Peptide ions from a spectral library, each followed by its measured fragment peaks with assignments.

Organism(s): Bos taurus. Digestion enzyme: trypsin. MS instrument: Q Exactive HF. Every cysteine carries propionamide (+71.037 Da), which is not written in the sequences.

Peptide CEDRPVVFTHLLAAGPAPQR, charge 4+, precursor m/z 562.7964
155.081 9 internal-GP
157.133 12
169.097 11 internal-PA
175.119 28 y1
183.150 6
185.165 12
197.128 7 internal-PV
199.180 6
200.618 13 y3²⁺
226.118 12 internal-PQ
284.664 23 y5²⁺
303.579 6
336.644 6 b5²⁺
383.203 13 y3-NH3
400.172 6
400.230 100 y3
410.204 9
416.259 6
419.200 21 b10³⁺
456.893 15 b11³⁺
471.268 36 y4
509.244 9 b8²⁺
518.267 14 b13³⁺
518.925 6
529.342 6
533.286 6
559.768 6 b9²⁺
560.271 7 b9²⁺ M+1
568.324 37 y5
568.781 12
569.319 8
572.354 12
606.285 6
614.300 18
619.292 23 b10-H2O²⁺
624.823 13
625.337 49 y6
628.298 43 b10²⁺
670.838 6
673.859 8
676.332 9 b11-NH3²⁺
681.360 13
684.838 39 b11²⁺
696.378 28 y7
697.372 16
710.380 9
716.880 9
732.867 10 b12-NH3²⁺
741.380 28 b12²⁺
767.414 45 y8
769.403 6
771.347 7 b6
776.904 27 b13²⁺
840.928 13 b15²⁺
841.426 17 b15²⁺ M+1
841.918 7
870.412 8 b7
880.502 28 y9
993.576 7 y10
998.496 9
1001.428 6
1012.566 8
1100.514 11 b9-H2O
1118.532 24 b9
Assignment confidence: confident

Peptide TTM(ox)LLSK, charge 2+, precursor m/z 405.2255
57.722 5
58.948 4
62.040 4
70.066 13
72.081 10
74.061 100 a1
84.045 33
84.081 33 immonium K-NH3
86.097 65 immonium L/I
102.055 10
104.053 33 immonium M
104.060 6
106.049 6
110.071 5
112.076 6
120.048 6
120.081 10
123.839 4
129.102 42 y1-H2O
130.086 63 y1-NH3
136.076 18
139.086 5
147.113 38 y1
157.097 35
159.076 11
175.107 58 a2
185.092 10 b2-H2O
203.102 38 b2
208.918 4
212.964 14
216.136 10 y2-H2O
233.132 7 internal-M(ox)L-CO
234.145 50 y2
249.089 5 internal-TM(ox)
261.127 10 internal-M(ox)L
272.179 12
322.703 8 y6-CH4SO²⁺
342.207 29
347.230 22 y3
350.136 10 b3
354.701 17 y6²⁺
355.207 9
359.697 8
362.176 8 internal-TM(ox)L
364.220 8
365.204 6
373.226 8 precursor-CH4SO²⁺
374.207 64
387.214 10
394.290 5
396.220 12 precursor-H2O²⁺
460.314 32 y4
543.350 26 y5-CH4SO
607.348 45 y5
644.402 6 y6-CH4SO
708.393 13 y6
Assignment confidence: confident

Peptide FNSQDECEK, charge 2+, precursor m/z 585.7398
84.081 10 immonium K-NH3
86.097 6
94.204 5
101.071 6 immonium Q
107.020 5
117.693 5
120.081 100 immonium F
129.102 17 y1-H2O
130.086 8 y1-NH3
139.387 5
147.113 23 y1
189.887 5
210.855 5
211.145 9
212.962 20
216.260 5
217.096 27
228.134 18
234.123 8 a2
236.769 5
245.091 16 b2-NH3
258.145 8 y2-H2O
262.118 31 b2
294.599 5
303.558 6
349.148 9 b3
357.250 52
358.252 94
450.199 18 y3
479.079 5
501.232 10
579.243 9 y4
694.270 32 y5
805.307 7 y6-NH3
909.353 32 y7
1023.399 6 y8
Assignment confidence: confident